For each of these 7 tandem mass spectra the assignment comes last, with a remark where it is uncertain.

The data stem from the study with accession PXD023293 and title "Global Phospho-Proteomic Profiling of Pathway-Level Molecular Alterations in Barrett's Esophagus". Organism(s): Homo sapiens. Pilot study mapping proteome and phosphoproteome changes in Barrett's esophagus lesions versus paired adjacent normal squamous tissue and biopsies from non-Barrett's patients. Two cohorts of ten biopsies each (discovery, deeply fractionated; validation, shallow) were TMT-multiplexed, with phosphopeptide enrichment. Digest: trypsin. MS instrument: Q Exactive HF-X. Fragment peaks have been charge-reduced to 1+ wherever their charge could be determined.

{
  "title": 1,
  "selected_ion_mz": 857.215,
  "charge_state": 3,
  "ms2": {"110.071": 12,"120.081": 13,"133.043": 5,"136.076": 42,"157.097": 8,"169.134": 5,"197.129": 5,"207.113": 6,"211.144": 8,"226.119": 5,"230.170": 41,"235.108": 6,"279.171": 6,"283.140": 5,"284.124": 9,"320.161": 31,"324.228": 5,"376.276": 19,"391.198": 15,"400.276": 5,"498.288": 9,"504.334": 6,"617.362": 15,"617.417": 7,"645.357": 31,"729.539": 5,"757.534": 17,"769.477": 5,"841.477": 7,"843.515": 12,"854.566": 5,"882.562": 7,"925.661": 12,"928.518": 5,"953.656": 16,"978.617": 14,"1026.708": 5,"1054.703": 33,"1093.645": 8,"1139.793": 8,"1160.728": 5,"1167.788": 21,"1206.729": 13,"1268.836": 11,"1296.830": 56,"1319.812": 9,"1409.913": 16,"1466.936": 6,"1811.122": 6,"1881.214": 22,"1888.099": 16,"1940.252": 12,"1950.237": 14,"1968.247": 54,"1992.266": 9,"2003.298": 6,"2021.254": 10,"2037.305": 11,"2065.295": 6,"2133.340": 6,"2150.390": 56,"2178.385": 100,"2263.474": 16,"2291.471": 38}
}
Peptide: [+229.1629]-GIK[+229.1629]PVTLELGGK[+229.1629]SPLIIF (prob. 99%)
Modifications: a TMT 6/10/11-plex tag on the N-terminus, a TMT 6/10/11-plex tag on K3 and a TMT 6/10/11-plex tag on K12
Protein's organism: Homo sapiens
Order taken from the database: G1-I2, P4-V5, G11-K12, I17-F18
Fragment annotation:
120.08 immonium F
169.13 int. PV-CO
197.13 int. PV
211.14 int. PL
230.17 tag ion
279.17 y2
324.23 int. PLI
400.28 b2
729.54 a3
757.53 b3
925.66 a5
953.66 b5
1026.71 a6
1054.70 b6
1139.79 a7
1160.73 y9
1167.79 b7
1268.84 a8
1296.83 b8
1409.91 b9
1466.94 b10
1881.21 b12
1940.25 a13
1950.24 b13-H2O
1968.25 b13
2037.31 a14
2065.30 b14
2150.39 a15
2178.39 b15
2263.47 a16
2291.47 b16

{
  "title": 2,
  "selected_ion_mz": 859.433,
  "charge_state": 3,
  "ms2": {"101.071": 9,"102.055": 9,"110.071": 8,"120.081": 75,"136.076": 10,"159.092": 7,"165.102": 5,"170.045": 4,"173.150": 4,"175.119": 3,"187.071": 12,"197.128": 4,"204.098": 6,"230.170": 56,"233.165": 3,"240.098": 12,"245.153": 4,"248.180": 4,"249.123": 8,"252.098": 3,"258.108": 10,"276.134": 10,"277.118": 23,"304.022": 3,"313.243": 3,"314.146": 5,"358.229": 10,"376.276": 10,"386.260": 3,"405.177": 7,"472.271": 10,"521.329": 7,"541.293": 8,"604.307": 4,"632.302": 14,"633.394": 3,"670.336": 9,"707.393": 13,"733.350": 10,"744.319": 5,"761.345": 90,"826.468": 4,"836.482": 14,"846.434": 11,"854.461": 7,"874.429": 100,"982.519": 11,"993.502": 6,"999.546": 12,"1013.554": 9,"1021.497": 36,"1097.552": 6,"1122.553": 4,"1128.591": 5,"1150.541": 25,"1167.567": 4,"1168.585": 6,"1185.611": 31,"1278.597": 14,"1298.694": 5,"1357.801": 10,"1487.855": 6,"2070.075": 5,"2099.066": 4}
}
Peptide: [+229.1629]-QNC[+57.0215]ELFEQLGEYK[+229.1629]FQNA (prob. 99%)
Modifications: a TMT 6/10/11-plex tag on the N-terminus, carbamidomethylation on C3 and a TMT 6/10/11-plex tag on K13
Protein's organism: Homo sapiens
Order taken from the database: K13-Q15, N16-A17
Fragment annotation:
101.07 immonium Q
102.06 immonium E
120.08 immonium F
136.08 immonium Y
187.07 y2-NH3
204.10 y2
230.17 tag ion
240.10 int. EQ-H2O
249.12 int. FE-CO
258.11 int. EQ
276.13 int. FQ
277.12 int. FE
314.15 y3-H2O
358.23 b1
405.18 int. FEQ
472.27 b2
521.33 int. YK[+229.1629]
604.31 a3
632.30 b3
633.39 int. K[+229.1629]FQ
707.39 int. GEYK[+229.1629]
733.35 a4
744.32 b4-NH3
761.35 b4
836.48 y5
846.43 a5
874.43 b5
982.52 y6-NH3
993.50 a6
999.55 y6
1021.50 b6
1128.59 y7
1150.54 b7
1168.59 y8-NH3
1185.61 y8
1278.60 b8
1298.69 y9

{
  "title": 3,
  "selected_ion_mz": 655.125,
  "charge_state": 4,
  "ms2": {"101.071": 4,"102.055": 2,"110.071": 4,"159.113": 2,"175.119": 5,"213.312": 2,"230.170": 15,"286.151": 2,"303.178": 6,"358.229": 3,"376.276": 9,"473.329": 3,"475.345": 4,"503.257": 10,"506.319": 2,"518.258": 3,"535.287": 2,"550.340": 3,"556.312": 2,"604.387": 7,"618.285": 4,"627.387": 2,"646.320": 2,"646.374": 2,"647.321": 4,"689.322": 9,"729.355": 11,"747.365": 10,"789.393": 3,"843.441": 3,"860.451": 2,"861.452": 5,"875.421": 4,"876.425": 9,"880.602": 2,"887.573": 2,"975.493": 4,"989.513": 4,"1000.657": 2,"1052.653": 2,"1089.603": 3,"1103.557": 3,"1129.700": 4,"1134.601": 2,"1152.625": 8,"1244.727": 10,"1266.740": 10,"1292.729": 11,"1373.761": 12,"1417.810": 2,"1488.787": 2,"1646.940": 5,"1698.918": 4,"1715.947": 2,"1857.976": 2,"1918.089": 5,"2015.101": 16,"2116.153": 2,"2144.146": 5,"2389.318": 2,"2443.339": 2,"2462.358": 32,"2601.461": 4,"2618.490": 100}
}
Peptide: [+229.1629]-AK[+229.1629]QTLENERGELAN[+0.9840]EVK[+229.1629] (prob. 50%); or [+229.1629]-AK[+229.1629]QTLEN[+0.9840]ERGELANEVK[+229.1629] (prob. 30%)
Fragment annotation under the best match:
101.07 immonium Q
102.06 immonium E
230.17 tag ion
376.28 y1
475.35 y2
604.39 y3
887.57 b4
1000.66 b5
1089.60 y8
1129.70 b6
1488.79 y11

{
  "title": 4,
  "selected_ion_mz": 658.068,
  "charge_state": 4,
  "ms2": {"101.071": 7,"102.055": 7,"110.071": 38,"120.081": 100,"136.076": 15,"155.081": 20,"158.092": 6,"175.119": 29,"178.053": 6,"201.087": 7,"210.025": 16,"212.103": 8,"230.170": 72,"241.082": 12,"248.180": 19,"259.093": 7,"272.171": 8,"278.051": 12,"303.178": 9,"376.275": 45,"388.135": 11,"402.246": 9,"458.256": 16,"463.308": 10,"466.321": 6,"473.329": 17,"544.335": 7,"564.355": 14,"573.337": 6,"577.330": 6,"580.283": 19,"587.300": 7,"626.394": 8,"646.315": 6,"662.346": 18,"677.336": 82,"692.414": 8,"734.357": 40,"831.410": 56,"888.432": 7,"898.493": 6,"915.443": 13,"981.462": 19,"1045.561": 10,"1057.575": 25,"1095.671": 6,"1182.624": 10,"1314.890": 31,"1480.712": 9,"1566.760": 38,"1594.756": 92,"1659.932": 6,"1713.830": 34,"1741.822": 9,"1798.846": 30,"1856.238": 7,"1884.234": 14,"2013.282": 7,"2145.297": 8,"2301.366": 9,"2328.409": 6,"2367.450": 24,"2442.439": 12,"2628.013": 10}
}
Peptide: [+229.1629]-GGNFGFGDSR[+28.0313]GGGGNFGPGPGSNFR (prob. 35%)
Fragment annotation:
120.08 immonium F
155.08 int. GP
158.09 y1-NH3
175.12 y1
212.10 int. GPG
230.17 tag ion
272.17 int. SR[+28.0313]
458.26 b3
580.28 y5
662.35 b5
677.34 y6
734.36 y7
831.41 y8
888.43 y9
981.46 b8
1480.71 b14
1566.76 a15
1594.76 b15
1713.83 a16
1741.82 b16
1798.85 b17

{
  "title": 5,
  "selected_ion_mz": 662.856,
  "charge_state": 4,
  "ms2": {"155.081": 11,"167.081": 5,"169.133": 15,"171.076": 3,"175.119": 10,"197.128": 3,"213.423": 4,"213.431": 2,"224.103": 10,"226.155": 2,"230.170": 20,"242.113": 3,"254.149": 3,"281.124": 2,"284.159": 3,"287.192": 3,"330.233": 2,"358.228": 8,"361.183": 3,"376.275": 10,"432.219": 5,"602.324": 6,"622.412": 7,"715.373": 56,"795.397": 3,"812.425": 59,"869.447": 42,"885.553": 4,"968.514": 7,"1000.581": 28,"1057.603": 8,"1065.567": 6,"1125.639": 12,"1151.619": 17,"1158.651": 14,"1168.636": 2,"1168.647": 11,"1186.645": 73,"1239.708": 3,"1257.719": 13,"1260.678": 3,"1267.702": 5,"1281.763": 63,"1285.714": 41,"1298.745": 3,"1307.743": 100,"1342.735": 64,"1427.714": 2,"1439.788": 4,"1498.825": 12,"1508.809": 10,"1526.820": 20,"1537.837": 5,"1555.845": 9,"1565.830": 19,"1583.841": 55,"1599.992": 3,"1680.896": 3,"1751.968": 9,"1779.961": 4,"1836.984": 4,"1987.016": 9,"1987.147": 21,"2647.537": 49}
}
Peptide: [+229.1629]-GAP[+15.9949]GK[+229.1629]DGEVGPSGPVGPP[+15.9949]GLAGER (prob. 75%)
Fragment annotation:
155.08 int. GP
169.13 int. PV-CO
171.08 int. P[+15.9949]G
175.12 y1
197.13 int. PV
230.17 tag ion
242.11 int. AP[+15.9949]G
254.15 int. VGP
284.16 int. P[+15.9949]GL
287.19 b1
330.23 a2
358.23 b2
361.18 y3
432.22 y4
602.32 y6
715.37 y7
795.40 y8-NH3
812.43 y8
869.45 y9
885.55 b5
968.51 y10
1000.58 b6
1057.60 b7
1065.57 y11
1158.65 a8
1168.64 b8-H2O
1186.65 b8
1257.72 a9
1267.70 b9-H2O
1285.71 b9
1342.74 b10
1439.79 b11
1498.83 a12
1508.81 b12-H2O
1526.82 b12
1555.85 a13
1565.83 b13-H2O
1583.84 b13
1680.90 b14
1751.97 a15
1779.96 b15
1836.98 b16

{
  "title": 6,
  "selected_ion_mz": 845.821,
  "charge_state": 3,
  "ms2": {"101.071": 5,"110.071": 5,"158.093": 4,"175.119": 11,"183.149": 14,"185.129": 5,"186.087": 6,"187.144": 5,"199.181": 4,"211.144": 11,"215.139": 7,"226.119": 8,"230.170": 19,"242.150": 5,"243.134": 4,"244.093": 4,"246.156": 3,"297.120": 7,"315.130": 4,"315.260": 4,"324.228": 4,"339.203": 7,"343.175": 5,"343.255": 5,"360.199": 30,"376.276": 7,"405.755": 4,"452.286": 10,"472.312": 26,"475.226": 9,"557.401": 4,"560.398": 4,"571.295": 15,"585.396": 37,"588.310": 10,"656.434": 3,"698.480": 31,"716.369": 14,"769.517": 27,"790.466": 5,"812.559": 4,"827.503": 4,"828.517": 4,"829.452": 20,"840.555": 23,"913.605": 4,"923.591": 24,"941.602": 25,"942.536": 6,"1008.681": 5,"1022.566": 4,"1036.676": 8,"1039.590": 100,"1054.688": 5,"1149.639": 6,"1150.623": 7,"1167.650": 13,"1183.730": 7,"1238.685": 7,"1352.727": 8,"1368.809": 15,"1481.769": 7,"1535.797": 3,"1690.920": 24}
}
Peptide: NK[+229.1629]IIAATIENAQPILQIDNAR (prob. 99%)
Modifications: a TMT 6/10/11-plex tag on K2
Protein's organism: Homo sapiens
Order taken from the database: N1-K2
Fragment annotation:
101.07 immonium Q
158.09 y1-NH3
175.12 y1
183.15 int. PI-CO
185.13 int. IA
186.09 int. NA
187.14 int. TI-CO
211.14 int. PI
215.14 int. TI
226.12 int. QP
230.17 tag ion
242.15 int. LQ
243.13 int. IE
244.09 int. EN
246.16 y2
297.12 int. ENA-H2O
315.13 int. ENA
324.23 int. PIL
339.20 int. QPI
343.18 y3-NH3
360.20 y3
452.29 int. QPIL
472.31 b2
475.23 y4
557.40 a3
585.40 b3
588.31 y5
698.48 b4
716.37 y6
769.52 b5
812.56 a6
829.45 y7
840.56 b6
913.61 a7
923.59 b7-H2O
941.60 b7
942.54 y8
1022.57 y9-NH3
1036.68 b8-H2O
1039.59 y9
1054.69 b8
1149.64 y10-H2O
1150.62 y10-NH3
1167.65 y10
1183.73 b9
1238.69 y11
1352.73 y12
1368.81 b11
1481.77 y13

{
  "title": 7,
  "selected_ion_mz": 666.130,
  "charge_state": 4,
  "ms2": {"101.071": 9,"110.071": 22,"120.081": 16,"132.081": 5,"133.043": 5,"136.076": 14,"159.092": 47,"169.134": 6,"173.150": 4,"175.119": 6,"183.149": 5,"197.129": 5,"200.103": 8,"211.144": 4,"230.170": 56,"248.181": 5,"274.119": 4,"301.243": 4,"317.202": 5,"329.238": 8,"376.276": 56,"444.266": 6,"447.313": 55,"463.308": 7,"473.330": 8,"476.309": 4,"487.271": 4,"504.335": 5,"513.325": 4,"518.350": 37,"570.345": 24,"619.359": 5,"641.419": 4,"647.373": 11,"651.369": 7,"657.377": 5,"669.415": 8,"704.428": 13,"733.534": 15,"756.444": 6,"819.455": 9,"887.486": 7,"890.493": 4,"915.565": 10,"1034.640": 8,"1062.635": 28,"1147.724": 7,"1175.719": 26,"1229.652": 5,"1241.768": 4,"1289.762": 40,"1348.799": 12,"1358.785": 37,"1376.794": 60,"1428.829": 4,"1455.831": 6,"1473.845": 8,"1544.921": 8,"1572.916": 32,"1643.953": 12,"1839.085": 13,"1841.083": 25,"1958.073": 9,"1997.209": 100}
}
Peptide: [+229.1629]-VDK[+229.1629]NFINSPVAQADWAAK[+229.1629] (prob. 99%)
Modifications: a TMT 6/10/11-plex tag on the N-terminus, a TMT 6/10/11-plex tag on K3 and a TMT 6/10/11-plex tag on K18
Protein's organism: Homo sapiens
Order taken from the database: K3-N4
Fragment annotation:
101.07 immonium Q
120.08 immonium F
159.09 immonium W
169.13 int. PV-CO
197.13 int. PV
200.10 int. AQ
230.17 tag ion
301.24 a1
329.24 b1
376.28 y1
444.27 b2
447.31 y2
518.35 y3
704.43 y4
819.46 y5
890.49 y6
915.57 b4
1034.64 a5
1062.64 b5
1147.72 a6
1175.72 b6
1289.76 b7
1348.80 a8
1358.79 b8-H2O
1376.79 b8
1455.83 b9-H2O
1473.85 b9
1544.92 a10
1572.92 b10
1643.95 b11
1958.07 b14